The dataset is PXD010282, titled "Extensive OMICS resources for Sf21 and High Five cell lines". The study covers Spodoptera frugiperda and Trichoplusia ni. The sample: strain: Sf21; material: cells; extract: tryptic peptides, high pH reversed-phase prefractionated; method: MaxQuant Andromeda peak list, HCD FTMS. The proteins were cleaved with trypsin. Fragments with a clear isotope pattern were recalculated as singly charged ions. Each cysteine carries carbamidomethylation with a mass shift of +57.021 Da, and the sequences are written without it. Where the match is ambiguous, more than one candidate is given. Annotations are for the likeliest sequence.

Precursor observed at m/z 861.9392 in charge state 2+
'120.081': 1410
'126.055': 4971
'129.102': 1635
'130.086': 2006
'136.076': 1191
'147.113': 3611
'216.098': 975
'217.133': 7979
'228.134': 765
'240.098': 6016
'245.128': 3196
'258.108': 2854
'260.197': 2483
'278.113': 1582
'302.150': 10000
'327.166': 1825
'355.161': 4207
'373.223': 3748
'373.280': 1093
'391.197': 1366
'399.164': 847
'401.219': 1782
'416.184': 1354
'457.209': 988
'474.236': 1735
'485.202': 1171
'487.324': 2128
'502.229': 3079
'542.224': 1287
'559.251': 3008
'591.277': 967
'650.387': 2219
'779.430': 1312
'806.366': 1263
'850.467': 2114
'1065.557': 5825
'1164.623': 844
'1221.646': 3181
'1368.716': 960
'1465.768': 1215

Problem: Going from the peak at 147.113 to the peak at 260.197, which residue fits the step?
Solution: The residue matching the gap of 113.084 is leucine or isoleucine (L/I), residue mass 113.084.

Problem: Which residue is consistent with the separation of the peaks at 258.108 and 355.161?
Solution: The match is proline (P): gap 97.053, residue mass 97.053.

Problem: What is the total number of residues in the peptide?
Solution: Residues: 15.

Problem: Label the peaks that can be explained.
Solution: y1 +K = 147.113; y2 +I = 260.197; y3 +L = 373.280; y4 +N = 487.324; y5 +Y = 650.387; y6 +E = 779.430; y7 +A = 850.467; y9 +SQ = 1065.557; y10 +V = 1164.623; y11 +G = 1221.646; y12 +F = 1368.716; y13 +P = 1465.768; b2 +[+42.0106]-TN = 258.108; b3 +P = 355.161; b4 +F = 502.229; b5 +G = 559.251; y1-18 = 129.102; y1-17 = 130.086; b2-18 = 240.098; b4-17 = 485.202; b5-17 = 542.224; a3 = 327.166; a4 = 474.236; internal SQ = 216.098; internal PF-28 = 217.133; internal NL = 228.134; internal PF = 245.128; internal YN = 278.113; internal PFG = 302.150; internal YNL = 391.197; internal PFGV = 401.219; immonium F = 120.081; immonium Y = 136.076

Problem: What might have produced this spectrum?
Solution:
1. [+42.0106]-TNPFGVSQAEYNLIK - 99%

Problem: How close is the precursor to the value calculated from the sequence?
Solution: Referenced to the computed m/z of 861.9385, the error is +0.8 ppm.